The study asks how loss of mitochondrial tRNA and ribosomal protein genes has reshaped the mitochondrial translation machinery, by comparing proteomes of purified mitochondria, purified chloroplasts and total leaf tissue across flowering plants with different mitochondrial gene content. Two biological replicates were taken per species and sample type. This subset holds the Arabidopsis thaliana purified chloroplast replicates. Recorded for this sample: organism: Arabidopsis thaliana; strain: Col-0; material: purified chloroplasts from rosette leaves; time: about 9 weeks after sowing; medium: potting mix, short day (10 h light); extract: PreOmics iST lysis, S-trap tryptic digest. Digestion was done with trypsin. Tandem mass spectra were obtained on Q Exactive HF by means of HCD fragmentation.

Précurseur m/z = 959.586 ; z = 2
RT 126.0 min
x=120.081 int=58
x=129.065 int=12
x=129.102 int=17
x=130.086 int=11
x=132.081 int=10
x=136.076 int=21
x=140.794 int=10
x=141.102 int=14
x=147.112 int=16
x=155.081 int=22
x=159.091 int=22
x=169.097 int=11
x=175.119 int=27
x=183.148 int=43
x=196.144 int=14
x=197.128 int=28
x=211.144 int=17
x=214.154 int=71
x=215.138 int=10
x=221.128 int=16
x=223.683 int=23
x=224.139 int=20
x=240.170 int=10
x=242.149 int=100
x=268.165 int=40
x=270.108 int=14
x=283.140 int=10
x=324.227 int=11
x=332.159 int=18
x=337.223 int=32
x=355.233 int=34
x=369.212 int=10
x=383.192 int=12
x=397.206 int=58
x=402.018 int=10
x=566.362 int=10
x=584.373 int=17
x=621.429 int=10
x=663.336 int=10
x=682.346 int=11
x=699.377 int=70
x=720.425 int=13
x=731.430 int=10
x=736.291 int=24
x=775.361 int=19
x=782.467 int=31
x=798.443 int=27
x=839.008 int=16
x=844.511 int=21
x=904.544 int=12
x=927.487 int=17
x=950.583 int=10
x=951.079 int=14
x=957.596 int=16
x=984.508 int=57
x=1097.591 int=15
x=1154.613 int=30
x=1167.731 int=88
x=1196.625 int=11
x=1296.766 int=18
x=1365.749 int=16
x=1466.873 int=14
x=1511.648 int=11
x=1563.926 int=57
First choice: QILPGLEPLLLALSEIAK - 99%
Calculated monoisotopic mass: 1917.1551 Da
Explained intensity: 48%
Cleavages seen: 9 of 17
Residues whose order the peaks leave open: Q1-I2, G5-L6, P8-L9, A12-A17
Fragment matches:
x=120.081 int=58 ion=unknown
x=129.065 int=12 ion=unknown
x=129.102 int=17 ion=y1-H2O
x=130.086 int=11 ion=y1-NH3
x=132.081 int=10 ion=unknown
x=136.076 int=21 ion=unknown
x=140.794 int=10 ion=unknown
x=141.102 int=14 ion=unknown
x=147.112 int=16 ion=y1
x=155.081 int=22 ion=unknown
x=159.091 int=22 ion=unknown
x=169.097 int=11 ion=unknown
x=175.119 int=27 ion=unknown
x=183.148 int=43 ion=unknown
x=196.144 int=14 ion=unknown
x=197.128 int=28 ion=unknown
x=211.144 int=17 ion=unknown
x=214.154 int=71 ion=a2
x=215.138 int=10 ion=unknown
x=221.128 int=16 ion=unknown
x=223.683 int=23 ion=unknown
x=224.139 int=20 ion=b2-H2O
x=240.170 int=10 ion=unknown
x=242.149 int=100 ion=b2
x=268.165 int=40 ion=internal LPG
x=270.108 int=14 ion=unknown
x=283.140 int=10 ion=unknown
x=324.227 int=11 ion=internal ILP
x=332.159 int=18 ion=unknown
x=337.223 int=32 ion=b3-H2O
x=355.233 int=34 ion=b3
x=369.212 int=10 ion=unknown
x=383.192 int=12 ion=unknown
x=397.206 int=58 ion=internal PGLE
x=402.018 int=10 ion=unknown
x=566.362 int=10 ion=unknown
x=584.373 int=17 ion=y11++
x=621.429 int=10 ion=internal PLLLAL
x=663.336 int=10 ion=unknown
x=682.346 int=11 ion=unknown
x=699.377 int=70 ion=unknown
x=720.425 int=13 ion=unknown
x=731.430 int=10 ion=y7
x=736.291 int=24 ion=unknown
x=775.361 int=19 ion=unknown
x=782.467 int=31 ion=y15++
x=798.443 int=27 ion=unknown
x=839.008 int=16 ion=y16++
x=844.511 int=21 ion=y8
x=904.544 int=12 ion=unknown
x=927.487 int=17 ion=unknown
x=950.583 int=10 ion=p-H2O++
x=951.079 int=14 ion=p-H2O++ isotope
x=957.596 int=16 ion=y9
x=984.508 int=57 ion=unknown
x=1097.591 int=15 ion=unknown
x=1154.613 int=30 ion=unknown
x=1167.731 int=88 ion=y11
x=1196.625 int=11 ion=unknown
x=1296.766 int=18 ion=y12
x=1365.749 int=16 ion=unknown
x=1466.873 int=14 ion=y14
x=1511.648 int=11 ion=unknown
x=1563.926 int=57 ion=y15